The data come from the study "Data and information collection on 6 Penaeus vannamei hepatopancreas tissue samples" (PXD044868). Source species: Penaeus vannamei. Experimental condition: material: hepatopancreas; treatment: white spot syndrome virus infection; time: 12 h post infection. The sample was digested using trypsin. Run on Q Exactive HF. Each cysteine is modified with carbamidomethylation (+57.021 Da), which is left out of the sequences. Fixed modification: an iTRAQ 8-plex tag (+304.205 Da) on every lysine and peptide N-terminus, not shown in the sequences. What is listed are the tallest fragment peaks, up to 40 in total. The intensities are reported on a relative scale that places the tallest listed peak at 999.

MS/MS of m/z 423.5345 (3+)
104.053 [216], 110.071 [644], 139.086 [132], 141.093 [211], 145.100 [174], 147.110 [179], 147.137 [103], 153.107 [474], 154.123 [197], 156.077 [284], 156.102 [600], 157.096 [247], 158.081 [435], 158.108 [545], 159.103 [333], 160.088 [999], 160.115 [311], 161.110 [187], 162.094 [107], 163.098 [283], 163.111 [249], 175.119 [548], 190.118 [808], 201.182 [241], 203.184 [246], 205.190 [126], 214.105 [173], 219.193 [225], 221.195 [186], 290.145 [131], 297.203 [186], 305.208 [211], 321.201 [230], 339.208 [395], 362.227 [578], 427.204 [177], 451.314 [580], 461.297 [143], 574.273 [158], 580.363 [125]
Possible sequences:
1) GMSDFHDR (prob. 75%)
Measured neutral mass: 1267.582 Da
Fragment ions:
Imm-M: 104.05
Imm-H: 110.07
y1: 175.12
y3(2+): 214.11
y2: 290.15
y3: 427.20
y4: 574.27